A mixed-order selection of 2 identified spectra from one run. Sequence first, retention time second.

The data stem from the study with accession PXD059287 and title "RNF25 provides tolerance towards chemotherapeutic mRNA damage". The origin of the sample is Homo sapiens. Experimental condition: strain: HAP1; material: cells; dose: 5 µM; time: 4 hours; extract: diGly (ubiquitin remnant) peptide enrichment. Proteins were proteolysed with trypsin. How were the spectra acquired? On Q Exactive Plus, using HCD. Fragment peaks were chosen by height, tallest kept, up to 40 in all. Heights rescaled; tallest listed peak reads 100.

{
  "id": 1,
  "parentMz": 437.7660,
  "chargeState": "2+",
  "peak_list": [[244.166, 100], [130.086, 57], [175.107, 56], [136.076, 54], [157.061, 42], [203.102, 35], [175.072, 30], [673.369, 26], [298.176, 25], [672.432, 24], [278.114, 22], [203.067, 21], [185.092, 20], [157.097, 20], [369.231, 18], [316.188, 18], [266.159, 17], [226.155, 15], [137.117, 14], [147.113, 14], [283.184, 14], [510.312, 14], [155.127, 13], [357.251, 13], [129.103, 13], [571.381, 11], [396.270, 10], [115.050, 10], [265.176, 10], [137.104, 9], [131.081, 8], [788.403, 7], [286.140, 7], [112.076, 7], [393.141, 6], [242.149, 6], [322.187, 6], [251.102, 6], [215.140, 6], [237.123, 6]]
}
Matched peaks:
244.17 y2
130.09 y1-NH3
175.11 a2
203.10 b2
298.18 internal TTI-H2O
672.43 y6
185.09 b2-H2O
316.19 internal TTI
226.16 y2-H2O
147.11 y1
357.25 y3
129.10 y1-H2O
571.38 y5
286.14 b3-H2O
215.14 internal TI
Suggested sequence: TTTTIIPK (0.99)
tR = 33.6 min

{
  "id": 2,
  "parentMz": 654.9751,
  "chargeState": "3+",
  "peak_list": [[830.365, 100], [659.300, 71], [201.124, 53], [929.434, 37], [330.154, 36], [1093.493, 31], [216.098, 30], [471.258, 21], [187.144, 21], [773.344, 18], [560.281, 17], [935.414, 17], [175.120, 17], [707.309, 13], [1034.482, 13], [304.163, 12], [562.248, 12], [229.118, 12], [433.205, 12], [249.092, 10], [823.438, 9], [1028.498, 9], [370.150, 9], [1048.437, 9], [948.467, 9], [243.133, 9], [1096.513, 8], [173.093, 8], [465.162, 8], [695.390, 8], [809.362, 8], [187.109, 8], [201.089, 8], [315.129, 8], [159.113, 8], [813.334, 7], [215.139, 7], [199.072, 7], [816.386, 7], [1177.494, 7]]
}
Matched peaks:
830.37 y7
659.30 y5
201.12 a2
929.43 y8
330.15 y5 2+
471.26 b3
773.34 y6
935.41 b7
175.12 y1
1034.48 b8
304.16 y2
562.25 y4
229.12 b2
433.21 y3
249.09 internal TM[Oxidation]
1028.50 y9
813.33 y7-NH3
Suggested sequence: DLK[GG]TM[Oxidation]TDVVGNPEEER (0.99)
tR = 37.1 min